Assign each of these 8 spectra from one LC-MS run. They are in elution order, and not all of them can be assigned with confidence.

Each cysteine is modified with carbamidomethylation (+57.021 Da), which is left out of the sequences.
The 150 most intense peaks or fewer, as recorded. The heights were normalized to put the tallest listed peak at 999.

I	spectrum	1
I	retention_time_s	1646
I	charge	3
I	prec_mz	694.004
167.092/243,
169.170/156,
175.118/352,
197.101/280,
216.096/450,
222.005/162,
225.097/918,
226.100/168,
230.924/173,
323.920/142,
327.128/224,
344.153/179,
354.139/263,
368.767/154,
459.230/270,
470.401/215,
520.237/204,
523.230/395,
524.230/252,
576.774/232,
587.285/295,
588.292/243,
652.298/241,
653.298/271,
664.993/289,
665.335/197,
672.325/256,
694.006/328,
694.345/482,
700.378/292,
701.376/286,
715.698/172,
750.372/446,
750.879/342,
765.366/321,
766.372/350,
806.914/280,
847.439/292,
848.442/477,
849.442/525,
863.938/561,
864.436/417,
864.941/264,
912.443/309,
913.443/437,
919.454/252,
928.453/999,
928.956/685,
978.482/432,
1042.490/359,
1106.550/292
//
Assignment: SHENLK[Formyl]HAFAGESQANRR
P(correct): 40%
Next best: -
Labelled peaks: y1 (175.118), a2 (197.101), b2 (225.097), b2 isotope (226.100), b3 (354.139), y8++ (459.230), y17+++ (664.993), y12++ (672.325), precursor+++ (694.006), precursor+++ isotope (694.345), y13++ (750.372), y13++ isotope (750.879), y14++ (806.914), y15++ (863.938), y15++ isotope (864.436), y15++ 2nd isotope (864.941), y16-H2O++ (919.454), y16++ (928.453), y16++ isotope (928.956)

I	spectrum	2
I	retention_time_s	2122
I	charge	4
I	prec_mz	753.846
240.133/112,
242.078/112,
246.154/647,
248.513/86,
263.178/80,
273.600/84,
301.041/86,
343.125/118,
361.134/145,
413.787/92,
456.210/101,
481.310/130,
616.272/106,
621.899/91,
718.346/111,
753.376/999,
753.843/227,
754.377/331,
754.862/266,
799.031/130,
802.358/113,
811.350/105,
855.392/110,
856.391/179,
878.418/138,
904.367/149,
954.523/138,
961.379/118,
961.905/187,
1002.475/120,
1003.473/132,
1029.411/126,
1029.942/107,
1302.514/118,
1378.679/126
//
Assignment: DSGTIKPAAIHNGEGTCHYFHQTEN[Deamidated]AR
P(correct): 60%
Next best: DSGTIKPAAIHN[Deamidated]GEGTCHYFHQTENAR, 20%; DSGTIKPAAIHNGEGTCHYFHQTENAR selected as M+1, 10%
Labelled peaks under the best match: int(PAA) (240.133), b3-H2O (242.078), y2 (246.154), b4-H2O (343.125), b4 (361.134), b5-H2O (456.210), precursor++++ (753.843), y13++ (811.350), b17++ (855.392), y7 (856.391), y15++ (904.367), b10 (954.523), y16++ (961.379), y8 (1003.473), y17++ (1029.942)

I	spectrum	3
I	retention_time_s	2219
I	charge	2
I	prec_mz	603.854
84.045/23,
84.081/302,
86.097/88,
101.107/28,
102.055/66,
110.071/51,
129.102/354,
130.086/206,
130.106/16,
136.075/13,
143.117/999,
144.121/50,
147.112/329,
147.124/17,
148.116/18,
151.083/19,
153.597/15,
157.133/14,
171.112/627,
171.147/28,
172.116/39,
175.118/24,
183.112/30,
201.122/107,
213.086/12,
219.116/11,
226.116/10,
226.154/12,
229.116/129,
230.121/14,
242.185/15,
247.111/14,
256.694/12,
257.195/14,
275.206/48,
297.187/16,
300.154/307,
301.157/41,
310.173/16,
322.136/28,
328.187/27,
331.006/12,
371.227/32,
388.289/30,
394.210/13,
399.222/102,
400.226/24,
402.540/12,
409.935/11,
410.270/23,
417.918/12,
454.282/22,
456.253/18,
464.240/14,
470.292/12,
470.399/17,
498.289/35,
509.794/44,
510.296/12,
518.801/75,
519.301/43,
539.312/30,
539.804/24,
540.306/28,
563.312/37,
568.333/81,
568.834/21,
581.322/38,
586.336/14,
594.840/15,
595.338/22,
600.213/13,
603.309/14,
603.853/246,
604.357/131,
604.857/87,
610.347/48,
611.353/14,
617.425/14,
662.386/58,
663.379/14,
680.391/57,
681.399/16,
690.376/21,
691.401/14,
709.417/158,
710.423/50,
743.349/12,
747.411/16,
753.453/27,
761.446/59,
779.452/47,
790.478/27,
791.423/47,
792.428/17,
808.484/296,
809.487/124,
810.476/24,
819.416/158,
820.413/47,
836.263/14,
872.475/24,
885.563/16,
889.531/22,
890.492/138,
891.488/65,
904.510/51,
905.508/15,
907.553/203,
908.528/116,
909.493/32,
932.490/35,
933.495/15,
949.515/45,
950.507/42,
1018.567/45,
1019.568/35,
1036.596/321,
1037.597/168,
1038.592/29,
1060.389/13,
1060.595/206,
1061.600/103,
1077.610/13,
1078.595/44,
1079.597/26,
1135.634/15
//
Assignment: AVEVVVAELKK with a sodium ion in place of a proton (+21.982 Da); the site is not settled
P(correct): 90%
Next best: -
Labelled peaks: imm E-H2O (84.045), imm K-NH3 (84.081), imm L/I (86.097), imm K (101.107), imm E (102.055), y1-H2O (129.102), y1-NH3 (130.086), y1-H2O isotope (130.106), a2 (143.117), a2 isotope (144.121), y1 (147.112), y1 isotope (148.116), b2 (171.112), b2 isotope (172.116), int(VE-CO) (201.122), int(VE) (229.116), int(VE) isotope (230.121), int(LK) (242.185), y2-H2O (257.195), y2 (275.206), b3 (300.154), b3 isotope (301.157), int(VEV-H2O) (310.173), int(VAE[Cation:Na]) (322.136), int(VEV) (328.187), a4 (371.227), y3 (388.289), b4 (399.222), b4 isotope (400.226), y8++ (454.282), a5 (470.292), b5 (498.289), y9-H2O++ (509.794), y9-H2O++ isotope (510.296), y9++ (518.801), y9++ isotope (519.301), y4 (539.312), y10++ (568.333), y10++ isotope (568.834), precursor-NH3++ (595.338), precursor++ (603.853), precursor++ isotope (604.357), precursor++ 2nd isotope (604.857), y5 (610.347), y5 isotope (611.353), y6-H2O (691.401), y6 (709.417), y6 isotope (710.423), y7-H2O (790.478), a8 (791.423), a8 isotope (792.428), y7 (808.484), y7 isotope (809.487), b8 (819.416), b8 isotope (820.413), y8 (907.553), y9 (1036.596), y9 isotope (1037.597), y9 2nd isotope (1038.592), b10 (1060.595), b10 isotope (1061.600)

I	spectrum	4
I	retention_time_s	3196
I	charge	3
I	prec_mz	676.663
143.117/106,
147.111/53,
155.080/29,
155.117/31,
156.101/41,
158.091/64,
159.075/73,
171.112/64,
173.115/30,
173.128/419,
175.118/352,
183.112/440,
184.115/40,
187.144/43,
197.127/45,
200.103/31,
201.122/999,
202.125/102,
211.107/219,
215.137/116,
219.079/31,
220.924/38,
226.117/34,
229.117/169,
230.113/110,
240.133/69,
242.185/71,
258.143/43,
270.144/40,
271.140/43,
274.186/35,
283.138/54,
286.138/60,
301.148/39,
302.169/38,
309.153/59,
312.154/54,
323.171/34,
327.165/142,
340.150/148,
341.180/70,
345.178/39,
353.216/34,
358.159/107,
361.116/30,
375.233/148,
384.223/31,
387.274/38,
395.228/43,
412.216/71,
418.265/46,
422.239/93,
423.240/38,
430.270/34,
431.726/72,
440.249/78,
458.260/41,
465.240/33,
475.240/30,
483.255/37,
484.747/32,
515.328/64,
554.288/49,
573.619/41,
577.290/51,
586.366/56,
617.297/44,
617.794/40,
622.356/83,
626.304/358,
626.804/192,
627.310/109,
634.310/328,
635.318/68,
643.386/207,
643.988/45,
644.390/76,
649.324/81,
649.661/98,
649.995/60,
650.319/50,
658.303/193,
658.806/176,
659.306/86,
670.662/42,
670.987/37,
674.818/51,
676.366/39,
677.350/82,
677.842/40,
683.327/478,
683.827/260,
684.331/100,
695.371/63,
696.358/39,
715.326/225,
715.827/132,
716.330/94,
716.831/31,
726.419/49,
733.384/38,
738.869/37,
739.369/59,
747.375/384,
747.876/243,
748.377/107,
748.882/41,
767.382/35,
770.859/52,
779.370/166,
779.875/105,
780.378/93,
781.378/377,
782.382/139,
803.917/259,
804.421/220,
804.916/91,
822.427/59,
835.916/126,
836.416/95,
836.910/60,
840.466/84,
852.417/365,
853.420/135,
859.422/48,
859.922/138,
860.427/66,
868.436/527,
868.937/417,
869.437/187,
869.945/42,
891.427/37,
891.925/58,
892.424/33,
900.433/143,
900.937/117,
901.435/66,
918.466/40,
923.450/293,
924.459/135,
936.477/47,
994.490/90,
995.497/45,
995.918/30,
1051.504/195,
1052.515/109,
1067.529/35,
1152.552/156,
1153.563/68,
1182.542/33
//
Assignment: EVELKNPYENM[Oxidation]GAQLVR with a sodium ion in place of a proton (+21.982 Da); the site is not settled
P(correct): 90%
Next best: -
Labelled peaks: y1-NH3 (158.091), y1 (175.118), a2 (201.122), a2 isotope (202.125), b2-H2O (211.107), b2 (229.117), y2 (274.186), b3-H2O (340.150), b3 (358.159), y3 (387.274), y4 (515.328), y5 (586.366), y11-CH4SO++ (626.304), y11-CH4SO++ isotope (626.804), y11-CH4SO++ 2nd isotope (627.310), y6 (643.386), y6 isotope (644.390), y11++ (658.303), y11++ isotope (658.806), y11++ 2nd isotope (659.306), precursor-H2O+++ (670.662), precursor-NH3+++ (670.987), y12-CH4SO++ (683.327), y12-CH4SO++ isotope (683.827), y12-CH4SO++ 2nd isotope (684.331), b6-H2O (695.371), b6-NH3 (696.358), y12++ (715.326), y12++ isotope (715.827), y12++ 2nd isotope (716.330), y12++ 3rd isotope (716.831), y7-CH4SO (726.419), y13-CH4SO++ (747.375), y13-CH4SO++ isotope (747.876), y13-CH4SO++ 2nd isotope (748.377), y13-CH4SO++ 3rd isotope (748.882), y13-NH3++ (770.859), y13++ (779.370), y13++ isotope (779.875), y13++ 2nd isotope (780.378), y14-CH4SO++ (803.917), y14-CH4SO++ isotope (804.421), y14-CH4SO++ 2nd isotope (804.916), y14++ (835.916), y14++ isotope (836.416), y14++ 2nd isotope (836.910), y8-CH4SO (840.466), y15-CH4SO++ (868.436), y15-CH4SO++ isotope (868.937), y15-CH4SO++ 2nd isotope (869.437), y15-CH4SO++ 3rd isotope (869.945), y15-H2O++ (891.427), y15-NH3++ (891.925), y15-NH3++ isotope (892.424), y15++ (900.433), y15++ isotope (900.937), y15++ 2nd isotope (901.435)

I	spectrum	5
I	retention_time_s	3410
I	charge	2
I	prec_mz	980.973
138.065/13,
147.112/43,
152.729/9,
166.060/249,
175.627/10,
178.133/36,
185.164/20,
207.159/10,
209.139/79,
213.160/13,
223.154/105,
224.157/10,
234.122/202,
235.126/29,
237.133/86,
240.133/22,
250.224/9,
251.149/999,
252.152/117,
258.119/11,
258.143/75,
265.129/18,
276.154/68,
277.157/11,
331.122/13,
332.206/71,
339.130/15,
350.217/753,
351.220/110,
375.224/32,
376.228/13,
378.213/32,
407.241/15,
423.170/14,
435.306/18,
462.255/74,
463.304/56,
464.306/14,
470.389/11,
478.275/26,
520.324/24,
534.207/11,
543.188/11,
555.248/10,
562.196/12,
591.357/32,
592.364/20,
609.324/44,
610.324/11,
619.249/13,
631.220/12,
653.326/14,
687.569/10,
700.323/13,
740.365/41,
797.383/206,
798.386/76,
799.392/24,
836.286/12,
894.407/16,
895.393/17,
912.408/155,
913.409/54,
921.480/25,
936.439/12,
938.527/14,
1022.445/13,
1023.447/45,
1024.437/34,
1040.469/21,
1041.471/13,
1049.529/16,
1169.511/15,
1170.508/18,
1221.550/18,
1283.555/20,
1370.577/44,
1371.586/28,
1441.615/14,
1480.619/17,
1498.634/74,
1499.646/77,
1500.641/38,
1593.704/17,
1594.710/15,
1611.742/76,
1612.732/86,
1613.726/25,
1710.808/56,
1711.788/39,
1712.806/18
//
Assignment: IHVIGASNEQN[Deamidated]GMFSVEK
P(correct): 99%
Next best: -
Labelled peaks: y1 (147.112), int(VI-CO) (185.164), int(HV-CO) (209.139), int(VI) (213.160), a2 (223.154), a2 isotope (224.157), int(HV) (237.133), b2 (251.149), b2 isotope (252.152), y2-H2O (258.143), y2 (276.154), y2 isotope (277.157), int(SNE) (331.122), b3-H2O (332.206), b3 (350.217), b3 isotope (351.220), y3 (375.224), y3 isotope (376.228), int(HVIG) (407.241), int(GMFS) (423.170), a4 (435.306), y4 (462.255), b4 (463.304), b4 isotope (464.306), b5 (520.324), b6 (591.357), b6 isotope (592.364), y5 (609.324), y5 isotope (610.324), y6 (740.365), y7 (797.383), y7 isotope (798.386), y7 2nd isotope (799.392), y8-H2O (894.407), y8-NH3 (895.393), y8 (912.408), y8 isotope (913.409), b9 (921.480), y9-H2O (1022.445), y9-NH3 (1023.447), y9 (1040.469), y9 isotope (1041.471), b10 (1049.529), y10 (1169.511), y10 isotope (1170.508), y11 (1283.555), y12 (1370.577), y12 isotope (1371.586), y13 (1441.615), y14-H2O (1480.619), y14 (1498.634), y14 isotope (1499.646), y14 2nd isotope (1500.641), y15-H2O (1593.704), y15-H2O isotope (1594.710), y15 (1611.742), y15 isotope (1612.732), y15 2nd isotope (1613.726), y16 (1710.808)

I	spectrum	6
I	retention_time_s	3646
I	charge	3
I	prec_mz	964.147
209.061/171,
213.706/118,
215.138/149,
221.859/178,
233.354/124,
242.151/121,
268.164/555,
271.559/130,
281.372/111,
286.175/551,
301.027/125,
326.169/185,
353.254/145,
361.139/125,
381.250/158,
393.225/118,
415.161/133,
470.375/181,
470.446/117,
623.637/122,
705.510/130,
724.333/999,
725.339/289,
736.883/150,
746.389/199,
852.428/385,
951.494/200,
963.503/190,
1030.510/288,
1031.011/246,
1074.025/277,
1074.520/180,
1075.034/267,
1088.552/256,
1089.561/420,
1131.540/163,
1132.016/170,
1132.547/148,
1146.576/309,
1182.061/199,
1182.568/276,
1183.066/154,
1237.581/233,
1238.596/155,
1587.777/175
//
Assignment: LATIQTDSPVEFDAEALHVKPAHEDR selected as M+1
P(correct): 90%
Next best: -
Labelled peaks: int(TI) (215.138), b3-H2O (268.164), b3 (286.175), int(PVE) (326.169), b4-H2O (381.250), y6 (724.333), y6 isotope (725.339), y13++ (736.883), y7 (852.428), y8 (951.494), y18++ (1030.510), y18++ isotope (1031.011), y19++ (1074.025), y19++ isotope (1074.520), y9 (1088.552), y9 isotope (1089.561), y20++ (1131.540), y21++ (1182.061), y21++ isotope (1182.568), y21++ 2nd isotope (1183.066), y22-NH3++ (1237.581), y14 (1587.777)

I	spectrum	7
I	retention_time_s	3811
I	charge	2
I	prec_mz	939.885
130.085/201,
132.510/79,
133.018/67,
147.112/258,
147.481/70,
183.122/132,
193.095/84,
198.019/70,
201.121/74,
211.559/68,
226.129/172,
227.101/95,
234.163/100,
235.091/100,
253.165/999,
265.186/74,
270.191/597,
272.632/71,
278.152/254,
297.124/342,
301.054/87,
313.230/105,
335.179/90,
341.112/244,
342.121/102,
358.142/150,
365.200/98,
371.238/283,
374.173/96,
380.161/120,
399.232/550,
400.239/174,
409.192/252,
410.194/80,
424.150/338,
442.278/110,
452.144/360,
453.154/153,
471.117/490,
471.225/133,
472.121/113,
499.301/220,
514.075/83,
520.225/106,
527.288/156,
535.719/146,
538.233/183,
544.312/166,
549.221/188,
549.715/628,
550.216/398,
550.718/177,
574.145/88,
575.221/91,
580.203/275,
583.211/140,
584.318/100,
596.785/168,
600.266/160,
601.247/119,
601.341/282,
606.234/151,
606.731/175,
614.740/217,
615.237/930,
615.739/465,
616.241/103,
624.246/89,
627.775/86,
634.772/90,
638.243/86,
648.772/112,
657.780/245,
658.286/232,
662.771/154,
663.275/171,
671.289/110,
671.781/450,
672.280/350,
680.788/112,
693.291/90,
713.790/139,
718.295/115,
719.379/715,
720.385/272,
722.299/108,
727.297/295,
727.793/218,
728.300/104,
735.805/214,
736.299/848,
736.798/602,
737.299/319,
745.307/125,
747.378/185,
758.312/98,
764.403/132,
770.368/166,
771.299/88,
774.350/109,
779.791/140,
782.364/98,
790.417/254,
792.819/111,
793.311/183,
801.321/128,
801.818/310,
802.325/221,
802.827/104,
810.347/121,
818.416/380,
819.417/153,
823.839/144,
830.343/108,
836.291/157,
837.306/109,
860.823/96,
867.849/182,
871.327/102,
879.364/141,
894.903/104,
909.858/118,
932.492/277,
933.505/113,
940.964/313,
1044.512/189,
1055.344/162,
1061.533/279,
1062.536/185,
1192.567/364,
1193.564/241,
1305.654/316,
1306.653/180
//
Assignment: LREQGYAPEMIEMMK + an iron(III) ion in place of three protons (+52.911 Da) (site open)
P(correct): 90%
Next best: -
Labelled peaks: y1-NH3 (130.085), y1 (147.112), b2-NH3 (253.165), b2 (270.191), y2 (278.152), a3 (371.238), int(MIE) (374.173), b3 (399.232), b3 isotope (400.239), y3 (409.192), y3 isotope (410.194), a4 (499.301), y4-H2O (520.225), b4 (527.288), y4 (538.233), b9++ (549.221), b5 (584.318), b10-NH3++ (606.234), b10-NH3++ isotope (606.731), b10++ (614.740), b11-NH3++ (662.771), b11-NH3++ isotope (663.275), b11++ (671.289), a6 (719.379), a6 isotope (720.385), b12-NH3++ (727.297), b12-NH3++ isotope (727.793), b12-NH3++ 2nd isotope (728.300), b12++ (735.805), b6 (747.378), y6 (782.364), a7 (790.417), b13-NH3++ (792.819), b13++ (801.321), b7 (818.416), b7 isotope (819.417)

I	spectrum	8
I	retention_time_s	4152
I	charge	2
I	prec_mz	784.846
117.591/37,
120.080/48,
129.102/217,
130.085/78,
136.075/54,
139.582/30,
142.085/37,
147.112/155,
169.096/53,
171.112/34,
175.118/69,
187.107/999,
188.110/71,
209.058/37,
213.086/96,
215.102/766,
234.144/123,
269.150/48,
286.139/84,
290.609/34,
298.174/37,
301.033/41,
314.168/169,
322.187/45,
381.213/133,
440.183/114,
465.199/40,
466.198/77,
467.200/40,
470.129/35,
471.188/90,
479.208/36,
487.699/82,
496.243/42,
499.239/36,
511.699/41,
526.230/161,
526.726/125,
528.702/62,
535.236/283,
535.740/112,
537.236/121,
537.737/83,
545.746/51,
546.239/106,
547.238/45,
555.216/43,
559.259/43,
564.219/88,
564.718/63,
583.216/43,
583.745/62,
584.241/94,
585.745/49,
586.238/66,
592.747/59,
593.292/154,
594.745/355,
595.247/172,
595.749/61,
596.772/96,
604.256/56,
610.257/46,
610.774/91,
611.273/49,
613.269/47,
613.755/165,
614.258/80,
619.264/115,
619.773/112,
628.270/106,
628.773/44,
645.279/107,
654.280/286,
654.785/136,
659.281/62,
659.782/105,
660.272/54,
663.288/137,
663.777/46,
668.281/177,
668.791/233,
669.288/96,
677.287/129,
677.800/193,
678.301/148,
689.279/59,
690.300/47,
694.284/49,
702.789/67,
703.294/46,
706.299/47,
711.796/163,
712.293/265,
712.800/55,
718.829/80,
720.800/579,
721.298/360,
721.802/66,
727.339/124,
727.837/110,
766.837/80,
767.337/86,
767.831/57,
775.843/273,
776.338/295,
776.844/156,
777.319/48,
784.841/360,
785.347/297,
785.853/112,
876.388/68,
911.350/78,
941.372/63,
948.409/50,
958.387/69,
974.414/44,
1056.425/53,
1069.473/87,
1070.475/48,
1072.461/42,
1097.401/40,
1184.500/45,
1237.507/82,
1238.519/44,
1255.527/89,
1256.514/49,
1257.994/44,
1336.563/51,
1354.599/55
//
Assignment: unknown

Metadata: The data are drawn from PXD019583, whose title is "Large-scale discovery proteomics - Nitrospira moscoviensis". Sample organism: Nitrospira moscoviensis. Recorded for this sample: run type: fraction series; strain: M-1; genome: NZ_CP011801.1; material: cells; medium: NOB mineral salts medium with nitrite; setting: membrane bioreactor, steady state; extract: soluble protein fraction, high pH reversed-phase fractionated; fraction: high pH fraction 4. Cleavage enzyme: trypsin. MS instrument: Q Exactive.